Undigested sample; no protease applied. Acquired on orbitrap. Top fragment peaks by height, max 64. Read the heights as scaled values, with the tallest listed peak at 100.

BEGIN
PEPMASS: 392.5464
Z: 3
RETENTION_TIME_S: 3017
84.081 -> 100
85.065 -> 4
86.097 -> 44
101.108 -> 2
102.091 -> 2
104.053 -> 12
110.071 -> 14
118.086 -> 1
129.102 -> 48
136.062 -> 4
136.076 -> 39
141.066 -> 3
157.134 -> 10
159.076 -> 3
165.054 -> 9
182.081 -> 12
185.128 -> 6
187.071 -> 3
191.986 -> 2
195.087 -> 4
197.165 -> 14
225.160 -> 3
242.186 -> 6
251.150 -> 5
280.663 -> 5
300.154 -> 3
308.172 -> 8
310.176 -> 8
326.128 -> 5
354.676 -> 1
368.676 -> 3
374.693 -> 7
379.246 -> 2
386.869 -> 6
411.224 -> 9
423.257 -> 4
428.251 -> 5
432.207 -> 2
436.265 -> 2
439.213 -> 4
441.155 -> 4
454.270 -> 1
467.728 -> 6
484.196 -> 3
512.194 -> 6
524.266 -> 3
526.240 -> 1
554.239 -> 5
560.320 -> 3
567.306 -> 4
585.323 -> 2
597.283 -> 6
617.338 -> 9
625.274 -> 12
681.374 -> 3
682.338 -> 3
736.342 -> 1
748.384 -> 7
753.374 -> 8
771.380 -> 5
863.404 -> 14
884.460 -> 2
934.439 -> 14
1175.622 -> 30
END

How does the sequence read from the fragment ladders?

The precursor m/z of 392.5464 at charge 3+ translates to a neutral mass of 1174.617 Da.

y series, read from the C-terminus, beginning at water plus a proton (19.018):
y1 182.081: +163.063 = Y
y2 310.176: +128.095 = K
y3 423.257: +113.081 = L/I
y4 560.320: +137.063 = H
y5 617.338: +57.018 = G
y6 748.384: +131.046 = M
y7 863.404: +115.020 = D
y8 934.439: +71.035 = A
From the final y ion to the full peptide (MH+): 241.19 = a gap consistent with K + L/I

Start at 1.007 (a proton) and follow the b series from the N-terminus:
b2 242.186: +241.179 = a gap consistent with K + L/I
b? 428.251: +186.065 = a gap consistent with W, or A + D, or E + G
b? 753.374: +325.123 = a gap that this step does not resolve
Mass difference, last b ion to MH+ minus H2O: 404.24 = a gap that this step does not resolve

Result: [241.179]ADMGHLKY, incomplete where a mass is shown. I and L are not distinguished.

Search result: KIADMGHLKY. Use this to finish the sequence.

- KI: calculated 241.179, observed 241.179
Whole peptide: calculated 1174.617 Da, measured 1174.617.

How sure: 99%
Peak annotations: 84.081: immonium K-NH3, 86.097: immonium L/I, 136.076: immonium Y, 1175.622: prec, 110.071: immonium H, 863.404: y7, 934.439: y8, 104.053: immonium M, 182.081: y1, 157.134: int. IA-CO, 617.338: y5, 411.224: b4-NH3, 753.374: b7, 310.176: y2, 308.172: int. GHL, 748.384: y6, 374.693: y6 2+, 242.186: b2, 386.869: prec-NH3 3+, 185.128: int. IA, 467.728: y8 2+, 428.251: b4, 280.663: y4 2+, 326.128: int. MGH, 251.150: int. HL, 195.087: int. GH, 423.257: y3, 439.213: int. MGHL, 441.155: int. DMGH, 300.154: int. IAD, 187.071: int. AD, 560.320: y4, 368.676: b7-NH3 2+, 159.076: int. AD-CO, 225.160: b2-NH3, 524.266: y9 2+, 436.265: int. GHLK, 379.246: int. HLK, 101.108: a1, 432.207: y7 2+, 736.342: b7-NH3